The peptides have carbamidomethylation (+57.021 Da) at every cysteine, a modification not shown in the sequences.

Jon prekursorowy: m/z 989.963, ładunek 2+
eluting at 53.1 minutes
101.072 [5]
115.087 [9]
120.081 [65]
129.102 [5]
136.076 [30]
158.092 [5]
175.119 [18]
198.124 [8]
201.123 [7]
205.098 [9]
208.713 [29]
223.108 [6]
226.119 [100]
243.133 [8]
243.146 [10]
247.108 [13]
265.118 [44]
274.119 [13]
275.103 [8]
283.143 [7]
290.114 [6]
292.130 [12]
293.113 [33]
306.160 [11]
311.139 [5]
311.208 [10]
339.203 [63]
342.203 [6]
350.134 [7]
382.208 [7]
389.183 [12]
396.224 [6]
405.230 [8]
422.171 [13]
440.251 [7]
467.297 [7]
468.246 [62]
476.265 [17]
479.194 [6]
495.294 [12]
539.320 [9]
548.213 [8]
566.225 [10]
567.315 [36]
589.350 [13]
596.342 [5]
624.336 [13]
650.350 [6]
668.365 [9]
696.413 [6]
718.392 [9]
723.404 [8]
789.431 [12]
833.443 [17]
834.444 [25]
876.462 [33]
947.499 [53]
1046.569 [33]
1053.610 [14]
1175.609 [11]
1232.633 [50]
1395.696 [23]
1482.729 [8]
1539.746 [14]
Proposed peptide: EYFGSYGEVASAEIAVMR - secure, 99%
Modified residues: none; Molecular formula: C88H131N21O29S; Calculated monoisotopic mass: 1977.9142 Da; Share of listed intensity explained: 52%; Bonds covered: 16 of 17
What each peak is:
175.119  y1
306.160  y2
405.230  y3
476.265  y4
589.350  y5
718.392  y6
789.431  y7
876.462  y8
947.499  y9
1046.569  y10
1175.609  y11
1232.633  y12
1395.696  y13
1482.729  y14
1539.746  y15
293.113  b2
158.092  y1-NH3
275.103  b2-H2O
422.171  b3-H2O
479.194  b4-H2O
566.225  b5-H2O
265.118  a2
205.098  FG internal
243.133  EI internal
274.119  FGS-H2O internal
283.143  YF-CO internal
292.130  FGS internal
311.139  YF internal
350.134  YGE internal
120.081  Imm-F
136.076  Imm-Y

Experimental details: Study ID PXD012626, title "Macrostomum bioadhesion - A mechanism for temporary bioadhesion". Sampled organism(s): Macrostomum lignano. Sample details: strain: DV1; material: tail tissue; extract: deglycosylated. Proteins were cut into peptides with trypsin. Peptides were fragmented with HCD and the spectra were recorded on Q Exactive.